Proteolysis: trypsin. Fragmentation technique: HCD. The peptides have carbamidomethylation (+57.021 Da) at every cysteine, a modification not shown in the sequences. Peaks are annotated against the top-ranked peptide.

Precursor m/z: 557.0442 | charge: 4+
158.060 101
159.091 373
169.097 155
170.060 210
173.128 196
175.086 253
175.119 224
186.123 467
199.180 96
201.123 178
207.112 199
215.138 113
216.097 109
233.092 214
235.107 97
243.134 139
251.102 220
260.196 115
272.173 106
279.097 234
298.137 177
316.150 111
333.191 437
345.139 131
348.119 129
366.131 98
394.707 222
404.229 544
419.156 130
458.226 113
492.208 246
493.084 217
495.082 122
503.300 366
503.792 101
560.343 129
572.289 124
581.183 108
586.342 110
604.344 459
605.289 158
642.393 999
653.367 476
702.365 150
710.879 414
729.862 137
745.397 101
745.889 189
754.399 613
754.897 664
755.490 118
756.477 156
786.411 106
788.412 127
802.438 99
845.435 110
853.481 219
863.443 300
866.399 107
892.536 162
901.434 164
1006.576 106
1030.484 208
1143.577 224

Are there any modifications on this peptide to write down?
Yes. Modification entry: deamidation on N8.

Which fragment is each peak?
* 175.119 = y1
* 642.393 = y5
* 892.536 = y7
* 1006.576 = y8
* 503.792 = y8^2+
* 653.367 = y11^2+
* 710.879 = y12^2+
* 754.399 = y13^2+
* 235.107 = b2
* 492.208 = b4
* 605.289 = b5
* 702.365 = y12-NH3^2+
* 745.397 = y13-H2O^2+
* 745.889 = y13-NH3^2+
* 207.112 = a2
* 298.137 = internal-LSN(+0.98)-H2O
* 316.150 = internal-LSN(+0.98)
* 345.139 = internal-SQE
* 458.226 = internal-SQEL
* 754.897 = y13^2+ isotope

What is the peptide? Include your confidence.
FSQELLSN(+0.98)GELNHLPLKER
Confidence in the match: 0.99